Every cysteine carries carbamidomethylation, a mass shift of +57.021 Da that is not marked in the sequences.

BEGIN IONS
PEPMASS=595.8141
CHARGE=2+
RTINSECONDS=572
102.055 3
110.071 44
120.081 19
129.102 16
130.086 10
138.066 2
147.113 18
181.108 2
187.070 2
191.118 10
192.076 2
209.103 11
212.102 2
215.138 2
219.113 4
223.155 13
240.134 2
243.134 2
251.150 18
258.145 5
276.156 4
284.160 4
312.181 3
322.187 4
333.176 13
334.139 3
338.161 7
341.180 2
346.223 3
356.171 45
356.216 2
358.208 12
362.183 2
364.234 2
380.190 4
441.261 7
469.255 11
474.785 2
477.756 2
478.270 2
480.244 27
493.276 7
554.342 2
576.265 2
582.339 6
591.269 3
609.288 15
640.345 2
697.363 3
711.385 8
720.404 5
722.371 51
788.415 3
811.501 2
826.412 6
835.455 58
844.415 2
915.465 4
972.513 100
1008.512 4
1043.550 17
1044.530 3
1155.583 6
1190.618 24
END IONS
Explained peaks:
ion	m/z
y1	147.113
y2	276.156
y3	333.176
y4	480.244
y5	609.288
y6	722.371
y7	835.455
y8	972.513
y9	1043.550
b2	219.113
b3	356.171
b4	469.255
b5	582.339
b6	711.385
b8	915.465
y1-18	129.102
y1-17	130.086
y2-18	258.145
y8-18^2+	477.756
b3-18	338.161
a2	191.118
a4	441.261
a5	554.342
precursor	1190.618
internal AH-28	181.108
internal GE	187.070
internal AH	209.103
internal LE-28	215.138
internal HL-28	223.155
internal LE	243.134
internal HL	251.150
internal AHL	322.187
internal EFG	334.139
internal LLE	356.216
internal HLL	364.234
internal HLLE	493.276
immonium E	102.055
immonium H	110.071
immonium F	120.081
Ranked matches:
  FAHLLEFGEK | 0.99
PTMs: none | Calculated monoisotopic mass: 1189.6132 Da | Mass error: +0.4 ppm | Intensity explained: 88% | Cleavages seen: 9 of 9 | Observed mass: 1189.614 Da | Residues whose order the peaks leave open: none

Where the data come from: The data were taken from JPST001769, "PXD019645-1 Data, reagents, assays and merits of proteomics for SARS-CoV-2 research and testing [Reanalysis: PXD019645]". The peptides come from proteins digested with trypsin. The mass spectrometer was Orbitrap Fusion Lumos.